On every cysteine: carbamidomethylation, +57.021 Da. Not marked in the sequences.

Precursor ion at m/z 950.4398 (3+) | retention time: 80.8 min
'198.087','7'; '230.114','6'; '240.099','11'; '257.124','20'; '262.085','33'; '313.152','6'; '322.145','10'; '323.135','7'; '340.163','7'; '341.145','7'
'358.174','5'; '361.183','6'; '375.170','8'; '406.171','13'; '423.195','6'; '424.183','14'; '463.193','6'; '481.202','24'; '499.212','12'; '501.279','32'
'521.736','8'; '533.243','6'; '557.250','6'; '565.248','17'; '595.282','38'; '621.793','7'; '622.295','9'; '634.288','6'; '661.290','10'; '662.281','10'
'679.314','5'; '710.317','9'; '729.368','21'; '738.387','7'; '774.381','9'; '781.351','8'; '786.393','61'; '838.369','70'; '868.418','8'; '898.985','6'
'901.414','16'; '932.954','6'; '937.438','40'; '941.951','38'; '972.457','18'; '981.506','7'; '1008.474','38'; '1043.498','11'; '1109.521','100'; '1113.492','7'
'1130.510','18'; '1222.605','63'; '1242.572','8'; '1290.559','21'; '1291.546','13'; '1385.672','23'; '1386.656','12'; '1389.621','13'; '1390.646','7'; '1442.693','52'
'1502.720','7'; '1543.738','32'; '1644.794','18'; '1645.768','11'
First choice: no reliable match
Precursor neutral mass: 2848.298 Da

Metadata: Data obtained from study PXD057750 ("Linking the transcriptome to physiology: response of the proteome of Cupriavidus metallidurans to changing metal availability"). Sample from Cupriavidus metallidurans CH34. Experimental condition: medium: Tris-buffered mineral salt medium with sodium gluconate. The peptides come from proteins digested with trypsin. MS2 spectra: HCD, acquired on Orbitrap Exploris 480.